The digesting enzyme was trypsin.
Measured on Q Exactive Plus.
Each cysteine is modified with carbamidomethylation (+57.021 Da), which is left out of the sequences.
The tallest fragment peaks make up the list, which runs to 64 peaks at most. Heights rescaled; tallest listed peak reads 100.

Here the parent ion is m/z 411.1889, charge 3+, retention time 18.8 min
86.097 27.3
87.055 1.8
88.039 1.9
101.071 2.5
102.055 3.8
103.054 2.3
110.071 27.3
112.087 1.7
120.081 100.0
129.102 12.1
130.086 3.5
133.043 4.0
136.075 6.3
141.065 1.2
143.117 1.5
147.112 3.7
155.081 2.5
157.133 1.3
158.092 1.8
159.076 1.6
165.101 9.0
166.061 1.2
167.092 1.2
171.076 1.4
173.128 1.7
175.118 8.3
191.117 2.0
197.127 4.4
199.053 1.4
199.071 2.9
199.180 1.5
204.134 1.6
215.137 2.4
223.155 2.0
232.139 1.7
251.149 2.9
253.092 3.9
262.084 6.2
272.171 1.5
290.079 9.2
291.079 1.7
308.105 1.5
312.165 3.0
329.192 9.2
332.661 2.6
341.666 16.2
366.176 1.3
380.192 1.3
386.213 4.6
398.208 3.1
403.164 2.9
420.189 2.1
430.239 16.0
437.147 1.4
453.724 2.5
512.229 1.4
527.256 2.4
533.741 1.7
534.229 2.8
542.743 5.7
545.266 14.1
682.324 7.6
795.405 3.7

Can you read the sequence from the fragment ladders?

Converting the precursor at m/z 411.1889 (3+) to neutral mass gives 1230.545 Da.

y series from the C-terminal end, starting value H2O + H+ (19.018):
y1 175.118: +156.100 = R
y2 232.139: +57.021 = G
y3 329.192: +97.053 = P
y4 430.239: +101.047 = T
y5 545.266: +115.027 = D
y6 682.324: +137.058 = H
y7 795.405: +113.081 = L/I
From the last y ion to the intact peptide (MH+): 436.15 = residues left unassigned

The b series is read from the N-terminus and starts from a proton (1.007):
b2 308.105: +307.098 = a gap consistent with C(+57.02) + F
b3 437.147: +129.042 = E

Combined: [307.098 Da]ELHDTPGR. These steps give only the mass of each gap. Mass does not tell L from I, so L stands for either.

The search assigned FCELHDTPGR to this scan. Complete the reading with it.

FC(cam) accounts for the 307.098 gap (calc. 307.099).
Whole peptide: calculated 1230.545 Da, measured 1230.545.

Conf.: high, 99%
Peak labels: imm L/I at 86.097; imm D at 88.039; imm E at 102.055; imm H at 110.071; imm R-NH3 at 112.087; imm F at 120.081; imm C(cam) at 133.043; PG internal at 155.081; y1-NH3+ at 158.092; y3++ at 165.101; y1+ at 175.118; LH-CO internal at 223.155; y2+ at 232.139; LH internal at 251.149; HD internal at 253.092; CE-CO internal at 262.084; CE internal at 290.079; b2+ at 308.105; y3-NH3+ at 312.165; y3+ at 329.192; y6-H2O++ at 332.661; y6++ at 341.666; LHD internal at 366.176; ELH internal at 380.192; y7++ at 398.208; CEL internal at 403.164; y4+ at 430.239; b3+ at 437.147; y8-H2O++ at 453.724; y5-H2O+ at 527.256; y9-H2O++ at 533.741; y9-NH3++ at 534.229; y9++ at 542.743; y5+ at 545.266; y6+ at 682.324; y7+ at 795.405